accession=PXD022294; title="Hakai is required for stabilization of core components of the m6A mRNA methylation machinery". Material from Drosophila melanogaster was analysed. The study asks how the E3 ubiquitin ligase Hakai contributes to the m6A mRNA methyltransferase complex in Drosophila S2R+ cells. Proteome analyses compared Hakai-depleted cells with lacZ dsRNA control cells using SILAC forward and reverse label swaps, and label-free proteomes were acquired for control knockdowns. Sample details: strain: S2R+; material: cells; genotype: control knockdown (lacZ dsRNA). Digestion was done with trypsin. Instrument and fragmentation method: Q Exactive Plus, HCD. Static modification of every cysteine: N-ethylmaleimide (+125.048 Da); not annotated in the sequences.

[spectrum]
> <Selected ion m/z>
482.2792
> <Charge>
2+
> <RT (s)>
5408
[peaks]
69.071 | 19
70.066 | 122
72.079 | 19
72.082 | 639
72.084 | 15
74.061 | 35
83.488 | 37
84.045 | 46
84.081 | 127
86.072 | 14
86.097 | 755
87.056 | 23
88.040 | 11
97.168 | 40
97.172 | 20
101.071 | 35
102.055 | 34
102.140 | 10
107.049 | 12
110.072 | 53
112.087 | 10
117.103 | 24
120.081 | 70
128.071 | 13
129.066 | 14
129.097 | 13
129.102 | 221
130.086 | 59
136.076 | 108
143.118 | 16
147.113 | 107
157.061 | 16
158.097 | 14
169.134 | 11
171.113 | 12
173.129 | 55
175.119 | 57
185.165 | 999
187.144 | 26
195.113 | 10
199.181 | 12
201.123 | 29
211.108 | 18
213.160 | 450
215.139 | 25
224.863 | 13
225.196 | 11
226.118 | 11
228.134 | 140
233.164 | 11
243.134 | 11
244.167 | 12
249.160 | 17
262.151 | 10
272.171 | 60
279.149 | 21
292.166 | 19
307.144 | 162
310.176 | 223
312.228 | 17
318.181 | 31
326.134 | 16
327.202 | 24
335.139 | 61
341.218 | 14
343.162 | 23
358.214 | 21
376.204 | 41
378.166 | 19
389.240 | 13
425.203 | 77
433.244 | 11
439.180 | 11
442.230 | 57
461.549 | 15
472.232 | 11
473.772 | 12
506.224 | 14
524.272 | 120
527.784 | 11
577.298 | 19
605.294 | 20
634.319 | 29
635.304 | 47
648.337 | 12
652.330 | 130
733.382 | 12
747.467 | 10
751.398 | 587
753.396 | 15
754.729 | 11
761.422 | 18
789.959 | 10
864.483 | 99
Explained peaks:
y1+	147.113
y2+	310.176
y3+	425.203
y4+	524.272
y5+	652.330
y6+	751.398
y6++	376.204
y7+	864.483
b2+	213.160
b3+	312.228
y1-H2O+	129.102
y1-NH3+	130.086
y2-H2O+	292.166
y5-H2O+	634.319
y5-NH3+	635.304
y6-H2O+	733.382
a2+	185.165
internal VQ	228.134
internal VQV	327.202
internal IVQ	341.218
internal QVD	343.162
internal VDY	378.166
internal VQVD	442.230
internal QVDY	506.224
imm. V	72.082
imm. Q-NH3	84.045
imm. K-NH3	84.081
imm. L/I	86.097
imm. D	88.040
imm. Q	101.071
imm. Y	136.076
Leading candidate: VIVQVDYK - very high
Modified residues: none
Formula: C45H74N10O13
Precursor mass error: +0.2 ppm
Cleavages seen: 7 of 7
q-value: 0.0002
Taxon: Drosophila melanogaster
Observed mass: 962.544 Da
Order not shown by the fragments: none